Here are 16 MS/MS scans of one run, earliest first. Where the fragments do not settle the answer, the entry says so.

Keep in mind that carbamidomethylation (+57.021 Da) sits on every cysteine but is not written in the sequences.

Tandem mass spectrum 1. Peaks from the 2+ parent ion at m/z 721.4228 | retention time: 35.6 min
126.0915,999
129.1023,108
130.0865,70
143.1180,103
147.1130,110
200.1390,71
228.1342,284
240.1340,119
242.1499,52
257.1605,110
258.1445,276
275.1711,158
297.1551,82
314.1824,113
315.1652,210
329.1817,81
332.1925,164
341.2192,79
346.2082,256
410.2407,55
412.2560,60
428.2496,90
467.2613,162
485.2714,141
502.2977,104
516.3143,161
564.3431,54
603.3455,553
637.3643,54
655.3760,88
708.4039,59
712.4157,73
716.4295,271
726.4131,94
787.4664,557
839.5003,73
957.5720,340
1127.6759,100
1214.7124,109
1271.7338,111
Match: KPATLSQIGTNK(+56.03)K
How sure: 25%
Other candidates: AKDIINAARASLAK (20%); KPATSLQIGTNK(+56.03)K (15%)
Identified fragments under the best match:
  147.11 y1
  603.35 y5
  716.43 y6
  726.41 b7
  839.50 b8
  129.10 y1-H2O
  130.09 y1-NH3
  428.25 y3-NH3
  708.40 b7-H2O
  712.42 precursor-H2O^2
  329.18 internal LSQ

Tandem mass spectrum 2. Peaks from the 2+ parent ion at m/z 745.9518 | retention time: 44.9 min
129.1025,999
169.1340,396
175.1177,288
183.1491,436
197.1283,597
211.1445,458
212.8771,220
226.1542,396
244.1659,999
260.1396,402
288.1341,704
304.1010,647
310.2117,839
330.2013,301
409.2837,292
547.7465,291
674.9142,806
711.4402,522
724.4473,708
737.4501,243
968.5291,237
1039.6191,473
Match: VPLVAEK(+42.01)PLKEPK with an M+1 precursor
How sure: 55%
Identified fragments:
  244.17 y2
  711.44 y6
  197.13 b2
  310.21 b3
  409.28 b4
  129.10 y1-H2O
  226.15 y2-H2O
  169.13 a2

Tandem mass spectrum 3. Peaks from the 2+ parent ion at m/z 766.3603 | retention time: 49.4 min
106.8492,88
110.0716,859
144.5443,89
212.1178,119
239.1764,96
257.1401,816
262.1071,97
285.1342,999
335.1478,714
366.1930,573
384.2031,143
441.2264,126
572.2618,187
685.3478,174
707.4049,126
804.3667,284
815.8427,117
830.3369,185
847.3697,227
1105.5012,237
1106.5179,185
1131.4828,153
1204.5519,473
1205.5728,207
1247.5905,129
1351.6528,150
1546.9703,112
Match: HFVGMLPEK(+42.01)DCR with an M+1 precursor
How sure: 90%
Cleavages seen: 6 of 11
Identified fragments:
  335.15 y2
  285.13 b2
  384.20 b3
  441.23 b4
  572.26 b5
  685.35 b6
  366.19 b3-H2O
  257.14 a2
  110.07 imm H

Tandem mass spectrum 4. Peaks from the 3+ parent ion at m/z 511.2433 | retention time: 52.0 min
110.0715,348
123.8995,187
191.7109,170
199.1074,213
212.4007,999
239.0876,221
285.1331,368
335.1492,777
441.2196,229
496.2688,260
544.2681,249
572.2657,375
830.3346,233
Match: HFVGMLPEK(+42.01)DCR with an M+1 precursor
How sure: 65%
Identified fragments:
  335.15 y2
  285.13 b2
  441.22 b4
  572.27 b5
  544.27 a5
  110.07 imm H

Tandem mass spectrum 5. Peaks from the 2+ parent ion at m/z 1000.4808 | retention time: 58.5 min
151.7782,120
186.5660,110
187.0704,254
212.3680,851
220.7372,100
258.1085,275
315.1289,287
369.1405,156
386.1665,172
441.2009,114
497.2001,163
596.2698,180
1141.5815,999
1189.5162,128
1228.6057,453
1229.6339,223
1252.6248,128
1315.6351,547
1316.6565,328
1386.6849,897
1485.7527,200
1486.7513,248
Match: EAGEQVASSPAEVAEK(+56.03)ADR
How sure: 35%
Identified fragments:
  1141.58 y10
  1228.61 y11
  1315.64 y12
  1386.68 y13
  1485.75 y14
  258.11 b3
  369.14 b4-H2O
  497.20 b5-H2O
  596.27 b6-H2O
  187.07 internal GE
  315.13 internal GEQ
  386.17 internal AGEQ
  1486.75 y14 M+1

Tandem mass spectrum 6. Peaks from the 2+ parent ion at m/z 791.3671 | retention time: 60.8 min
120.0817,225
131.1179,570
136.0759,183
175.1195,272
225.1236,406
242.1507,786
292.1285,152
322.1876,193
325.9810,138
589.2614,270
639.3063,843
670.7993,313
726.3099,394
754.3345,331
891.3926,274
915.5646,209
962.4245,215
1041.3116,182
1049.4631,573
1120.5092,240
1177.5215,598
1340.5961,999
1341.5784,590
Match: IQYGASAHDWMFR
How sure: 99%
Cleavages seen: 10 of 12
Identified fragments:
  175.12 y1
  322.19 y2
  639.31 y4
  754.33 y5
  891.39 y6
  962.42 y7
  1049.46 y8
  1120.51 y9
  1177.52 y10
  589.26 y10^2
  1340.60 y11
  670.80 y11^2
  242.15 b2
  726.31 y12-NH3^2
  225.12 b2-NH3
  292.13 internal QY
  120.08 imm F
  136.08 imm Y

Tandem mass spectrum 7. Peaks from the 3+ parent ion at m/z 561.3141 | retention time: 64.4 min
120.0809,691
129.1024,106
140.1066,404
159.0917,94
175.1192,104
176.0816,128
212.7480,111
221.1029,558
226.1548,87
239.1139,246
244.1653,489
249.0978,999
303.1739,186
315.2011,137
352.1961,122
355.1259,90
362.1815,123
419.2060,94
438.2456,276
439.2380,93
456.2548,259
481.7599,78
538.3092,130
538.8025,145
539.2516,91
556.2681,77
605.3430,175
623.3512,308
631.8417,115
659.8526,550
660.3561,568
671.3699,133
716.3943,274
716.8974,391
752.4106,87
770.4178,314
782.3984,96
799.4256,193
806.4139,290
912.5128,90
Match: HTISK(+56.03)FLQENLAPK
How sure: 90%
Cleavages seen: 8 of 13
Identified fragments:
  244.17 y2
  315.20 y3
  671.37 y6
  799.43 y7
  912.51 y8
  239.11 b2
  352.20 b3
  623.35 b5
  770.42 b6
  129.10 y1-H2O
  226.15 y2-H2O
  782.40 y7-NH3
  221.10 b2-H2O
  605.34 b5-H2O
  303.17 b5-H2O^2
  752.41 b6-H2O
  120.08 imm F

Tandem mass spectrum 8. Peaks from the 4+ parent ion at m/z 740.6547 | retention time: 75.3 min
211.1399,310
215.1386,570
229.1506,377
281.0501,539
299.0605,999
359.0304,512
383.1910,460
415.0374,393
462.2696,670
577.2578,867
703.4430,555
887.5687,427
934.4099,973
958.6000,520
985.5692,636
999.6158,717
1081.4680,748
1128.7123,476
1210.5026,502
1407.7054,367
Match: TITVSQDEGVRPSTTMQGLAK(+56.03)LKPAFK
How sure: 30%
Other candidates: TITVSQDEGVRPSTTMQGLAKLK(+56.03)PAFK (5%)
The doubt is over which residue is modified.
Identified fragments under the best match:
  462.27 y4
  703.44 y6
  887.57 y7
  958.60 y8
  1128.71 y10
  215.14 b2

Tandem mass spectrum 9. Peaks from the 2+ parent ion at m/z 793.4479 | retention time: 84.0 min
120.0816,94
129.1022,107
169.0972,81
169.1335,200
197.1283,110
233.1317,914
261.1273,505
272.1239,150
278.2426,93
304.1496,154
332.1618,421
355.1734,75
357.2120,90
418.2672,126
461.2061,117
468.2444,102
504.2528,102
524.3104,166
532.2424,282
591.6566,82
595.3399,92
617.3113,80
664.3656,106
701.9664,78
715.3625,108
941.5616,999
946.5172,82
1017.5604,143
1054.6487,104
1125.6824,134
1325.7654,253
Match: M(+15.99)IAEAIPELK(+56.03)ASIK
How sure: 40%
Identified fragments:
  418.27 y4
  941.56 y8
  1054.65 y9
  1125.68 y10
  1325.77 y12
  261.13 b2
  332.16 b3
  461.21 b4
  532.24 b5
  129.10 y1-H2O
  197.13 b2-CH4SO
  468.24 b5-CH4SO
  233.13 a2
  272.12 internal AEA
  524.31 internal PELK(+56.03)
  595.34 internal PELK(+56.03)A

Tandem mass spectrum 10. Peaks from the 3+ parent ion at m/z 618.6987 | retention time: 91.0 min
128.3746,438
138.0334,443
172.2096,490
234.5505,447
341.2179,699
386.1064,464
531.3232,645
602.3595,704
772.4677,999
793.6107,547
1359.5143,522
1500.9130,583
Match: GLVAVVTGGASGLGLATAK(+56.03)R
How sure: 40%
Identified fragments:
  531.32 y4
  602.36 y5
  772.47 y7
  341.22 b4

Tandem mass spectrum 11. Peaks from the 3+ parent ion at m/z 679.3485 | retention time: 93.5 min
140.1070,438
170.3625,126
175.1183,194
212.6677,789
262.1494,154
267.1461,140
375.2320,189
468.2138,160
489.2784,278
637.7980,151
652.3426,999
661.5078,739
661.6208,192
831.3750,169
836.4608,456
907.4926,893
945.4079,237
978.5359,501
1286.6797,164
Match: LPMGMTAENLAAK(+56.03)YNISR
How sure: 90%
Cleavages seen: 10 of 17
Identified fragments:
  175.12 y1
  262.15 y2
  375.23 y3
  489.28 y4
  652.34 y5
  836.46 y6
  907.49 y7
  978.54 y8
  831.38 b8
  945.41 b9

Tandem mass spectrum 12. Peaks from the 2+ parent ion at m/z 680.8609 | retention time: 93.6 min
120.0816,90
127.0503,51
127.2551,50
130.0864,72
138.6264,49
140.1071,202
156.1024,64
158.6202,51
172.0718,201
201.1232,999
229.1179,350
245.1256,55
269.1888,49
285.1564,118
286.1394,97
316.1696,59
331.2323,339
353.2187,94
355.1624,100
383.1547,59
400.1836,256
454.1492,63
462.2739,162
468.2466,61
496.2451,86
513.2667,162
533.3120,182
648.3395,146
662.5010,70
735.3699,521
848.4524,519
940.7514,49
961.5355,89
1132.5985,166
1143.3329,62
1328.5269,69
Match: DIGNIISDAMK(+56.03)K
How sure: 90%
Cleavages seen: 9 of 11
Identified fragments:
  331.23 y2
  462.27 y3
  533.31 y4
  648.34 y5
  735.37 y6
  848.45 y7
  961.54 y8
  1132.60 y10
  229.12 b2
  286.14 b3
  400.18 b4
  513.27 b5
  130.09 y1-NH3
  383.15 b4-NH3
  496.25 b5-NH3
  201.12 a2
  172.07 internal GN
  285.16 internal IGN
  316.17 internal MK(+56.03)

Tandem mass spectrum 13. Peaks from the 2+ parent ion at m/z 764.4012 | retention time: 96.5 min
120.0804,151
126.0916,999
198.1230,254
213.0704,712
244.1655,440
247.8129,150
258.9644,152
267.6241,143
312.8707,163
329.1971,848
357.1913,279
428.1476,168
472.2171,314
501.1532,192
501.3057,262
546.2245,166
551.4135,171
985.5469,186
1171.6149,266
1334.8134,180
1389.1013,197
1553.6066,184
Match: K(+42.01)WDAWNALGSLPK
How sure: 90%
Cleavages seen: 5 of 12
Identified fragments:
  244.17 y2
  501.31 y5
  985.55 y9
  1171.61 y11
  357.19 b2
  472.22 b3
  329.20 a2
  126.09 imm K(ac)-NH3

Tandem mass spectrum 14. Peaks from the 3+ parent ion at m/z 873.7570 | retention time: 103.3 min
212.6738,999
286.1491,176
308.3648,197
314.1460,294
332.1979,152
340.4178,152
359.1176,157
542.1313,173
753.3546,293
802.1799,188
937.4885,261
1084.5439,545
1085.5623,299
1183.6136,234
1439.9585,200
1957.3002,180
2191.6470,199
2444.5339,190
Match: GANAVGYTNYPDNVVFK(+56.03)FCEVAK
How sure: 40%
Identified fragments:
  753.35 y6
  937.49 y7
  1084.54 y8
  1183.61 y9
  314.15 b4
  286.15 a4

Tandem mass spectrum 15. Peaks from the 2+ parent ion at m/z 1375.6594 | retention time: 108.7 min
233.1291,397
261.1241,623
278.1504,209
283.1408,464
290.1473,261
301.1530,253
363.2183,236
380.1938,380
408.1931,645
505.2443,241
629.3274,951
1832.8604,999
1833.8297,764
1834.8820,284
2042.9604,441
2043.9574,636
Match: EK(+42.01)PYFPIPEDCTFIQN(+0.98)VPLEDR
How sure: 30%
Other candidates: EK(+42.01)PYFPIPEDCTFIQ(+0.98)NVPLEDR (5%); EK(+42.01)PYFPIPEDCTFIQNVPLEDR with an M+1 precursor (5%)
A deamidated peptide is hard to tell from a heavier isotope of the unmodified one.
Identified fragments under the best match:
  290.15 y2
  629.33 y5
  1833.83 y15
  2043.96 y17
  408.19 internal PYF
  505.24 internal PYFP

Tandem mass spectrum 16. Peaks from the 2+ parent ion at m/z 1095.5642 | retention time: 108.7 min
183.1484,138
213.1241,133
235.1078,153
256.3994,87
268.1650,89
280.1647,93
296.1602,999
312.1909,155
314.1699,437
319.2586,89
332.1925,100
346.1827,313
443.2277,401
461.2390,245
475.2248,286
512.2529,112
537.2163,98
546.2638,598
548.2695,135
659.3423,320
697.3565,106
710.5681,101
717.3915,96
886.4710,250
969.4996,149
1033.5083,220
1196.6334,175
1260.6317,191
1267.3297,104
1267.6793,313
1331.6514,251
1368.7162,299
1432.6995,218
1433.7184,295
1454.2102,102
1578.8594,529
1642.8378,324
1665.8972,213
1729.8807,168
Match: EK(+56.03)FSPLTANLM(+15.99)NLLAENGR
How sure: 90%
Cleavages seen: 12 of 18
Identified fragments:
  346.18 y3
  475.22 y4
  546.26 y5
  659.34 y6
  886.47 y8
  1033.51 y9
  1260.63 y11
  1331.65 y12
  1432.70 y13
  1642.84 y15
  1729.88 y16
  314.17 b2
  461.24 b3
  548.27 b4
  1196.63 y11-CH4SO
  1368.72 y13-CH4SO
  1578.86 y15-CH4SO
  296.16 b2-H2O
  443.23 b3-H2O
  235.11 internal FS
  312.19 internal PLT

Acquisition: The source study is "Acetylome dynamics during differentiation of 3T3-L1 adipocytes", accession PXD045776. The biological material was derived from Mus musculus. The study follows how protein lysine acetylation changes during differentiation of mouse 3T3-L1 preadipocytes into mature adipocytes. Cells were sampled at the start of differentiation (day 0), an intermediate stage (day 5) and a terminal stage (day 10) in triplicate, and acetylated peptides were enriched and quantified label-free. Conditions of this sample: strain: 3T3-L1; material: differentiating adipocyte cells; extract: acetyl-lysine peptide immunoaffinity enrichment. The proteins were cleaved with trypsin. Which instrument? Q Exactive HF.